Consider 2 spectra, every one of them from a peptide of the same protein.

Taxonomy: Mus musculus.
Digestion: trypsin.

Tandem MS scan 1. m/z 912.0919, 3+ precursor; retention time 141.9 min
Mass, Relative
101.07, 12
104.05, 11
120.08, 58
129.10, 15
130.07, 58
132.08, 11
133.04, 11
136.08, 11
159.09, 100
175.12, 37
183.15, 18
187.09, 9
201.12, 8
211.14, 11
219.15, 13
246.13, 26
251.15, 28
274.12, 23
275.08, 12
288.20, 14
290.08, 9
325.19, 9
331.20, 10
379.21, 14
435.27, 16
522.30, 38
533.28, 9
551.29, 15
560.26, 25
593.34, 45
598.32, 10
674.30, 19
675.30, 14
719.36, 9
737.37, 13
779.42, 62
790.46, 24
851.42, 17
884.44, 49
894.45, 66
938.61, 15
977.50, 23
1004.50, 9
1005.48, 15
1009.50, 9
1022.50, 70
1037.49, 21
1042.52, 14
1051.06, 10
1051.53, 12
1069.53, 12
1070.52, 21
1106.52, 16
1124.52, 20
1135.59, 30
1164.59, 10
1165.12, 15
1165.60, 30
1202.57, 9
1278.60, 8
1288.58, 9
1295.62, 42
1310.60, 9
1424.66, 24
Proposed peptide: LHQATWGGWSWEC[Carbamidomethyl]LQDWASFLR
ID confidence: very strong
Lower-ranked matches: n/a
Marked peaks:
ion	m/z
Q immonium	101.07
F immonium	120.08
C(cam) immonium	133.04
W immonium	159.09
y1	175.12
int WS-CO	246.13
b2	251.15
int WS	274.12
y2	288.20
int EC[Carbamidomethyl]	290.08
b3	379.21
y3	435.27
y4	522.30
b5-H2O	533.28
b5	551.29
y5	593.34
b6-H2O	719.36
b6	737.37
y6	779.42
b8	851.42
y7	894.45
y8-H2O	1004.50
y8-NH3	1005.48
a9	1009.50
y8	1022.50
b9	1037.49
b10-H2O	1106.52
b10	1124.52
y9	1135.59
y10-NH3	1278.60
y10	1295.62
b11	1310.60
y11	1424.66

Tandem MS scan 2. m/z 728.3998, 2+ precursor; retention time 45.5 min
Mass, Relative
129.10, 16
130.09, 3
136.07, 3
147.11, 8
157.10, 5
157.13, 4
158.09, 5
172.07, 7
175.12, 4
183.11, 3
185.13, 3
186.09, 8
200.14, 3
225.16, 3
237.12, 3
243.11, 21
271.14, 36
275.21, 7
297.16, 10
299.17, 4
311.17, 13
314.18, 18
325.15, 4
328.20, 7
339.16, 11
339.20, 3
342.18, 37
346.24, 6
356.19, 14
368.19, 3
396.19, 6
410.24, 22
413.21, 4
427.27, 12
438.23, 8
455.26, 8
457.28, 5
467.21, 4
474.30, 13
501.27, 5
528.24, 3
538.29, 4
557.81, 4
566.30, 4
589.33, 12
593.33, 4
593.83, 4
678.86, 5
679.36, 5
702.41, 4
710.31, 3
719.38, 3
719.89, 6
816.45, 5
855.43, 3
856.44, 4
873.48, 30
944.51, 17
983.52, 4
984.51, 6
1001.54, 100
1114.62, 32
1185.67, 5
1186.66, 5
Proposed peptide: VGNALGAGNIDQAKK
ID confidence: very strong
Lower-ranked matches: n/a
Marked peaks:
ion	m/z
a2	129.10
y1-NH3	130.09
y1	147.11
b2	157.10
int AL-CO	157.13
int NA-CO	158.09
int GN	172.07
int AL	185.13
int NA	186.09
int AK	200.14
int GNA	243.11
b3	271.14
y2	275.21
int NAL	299.17
a4	314.18
b4-NH3	325.15
int QAK	328.20
b4	342.18
y3	346.24
int GNAL	356.19
a5	427.27
b5-NH3	438.23
b5	455.26
y4-NH3	457.28
y4	474.30
y10 2+	501.27
y11 2+	557.81
b7-NH3	566.30
y5	589.33
y12 2+	593.33
y12 2+ 13C	593.83
y14 2+	678.86
y14 2+ 13C	679.36
y6	702.41
p-NH3 2+	719.89
y7	816.45
y8	873.48
y9	944.51
y10-H2O	983.52
y10-NH3	984.51
y10	1001.54
y11	1114.62
y12	1185.67
y12 13C	1186.66

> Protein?
Multidrug and toxin extrusion protein 1 (Slc47a1, Q8K0H1).

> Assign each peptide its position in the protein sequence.
LHQATWGGWSWECLQDWASFLR (240-261), VGNALGAGNIDQAKK (320-334).

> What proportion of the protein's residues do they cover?
Together they cover 37 out of 567 residues (7%).